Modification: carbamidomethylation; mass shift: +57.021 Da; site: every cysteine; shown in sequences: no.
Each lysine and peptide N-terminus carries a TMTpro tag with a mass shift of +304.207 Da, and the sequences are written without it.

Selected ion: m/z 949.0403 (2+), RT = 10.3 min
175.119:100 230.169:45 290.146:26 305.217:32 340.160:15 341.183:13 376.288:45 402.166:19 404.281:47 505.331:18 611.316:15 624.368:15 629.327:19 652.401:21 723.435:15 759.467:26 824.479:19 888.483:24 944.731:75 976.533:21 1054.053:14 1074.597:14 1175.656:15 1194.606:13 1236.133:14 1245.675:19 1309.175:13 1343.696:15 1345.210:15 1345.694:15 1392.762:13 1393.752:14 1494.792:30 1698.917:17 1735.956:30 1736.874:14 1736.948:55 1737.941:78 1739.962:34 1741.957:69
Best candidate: VTFATANESSALLIR
Match confidence: very strong
Modifications: only the fixed ones
Formula: C78[13C]7H142N20[15N]2O26
Calculated monoisotopic mass: 1896.0641 Da
Matched intensity: 32%
Backbone bonds with an ion: 7 of 14
Source protein: PX domain-containing protein kinase-like protein (PXK, Q7Z7A4)
Residues: 212-226
Species: Homo sapiens
Neutral mass: 1896.066 Da
Marked peaks: 175.119 y1 | 305.217 cleaved tag | 376.288 a1 | 404.281 b1 | 505.331 b2 | 652.401 b3 | 723.435 b4 | 759.467 y7 | 824.479 b5 | 1245.675 y12 | 1392.762 y13

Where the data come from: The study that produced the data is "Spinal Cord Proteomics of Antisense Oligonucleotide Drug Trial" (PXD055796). The origin of the sample is Homo sapiens. Experimental condition: run type: fraction series; material: spinal cord tissue; extract: high-pH reversed-phase peptide fraction; fraction: 05. The peptides come from proteins digested with trypsin. Recorded with HCD fragmentation (instrument: Orbitrap Astral).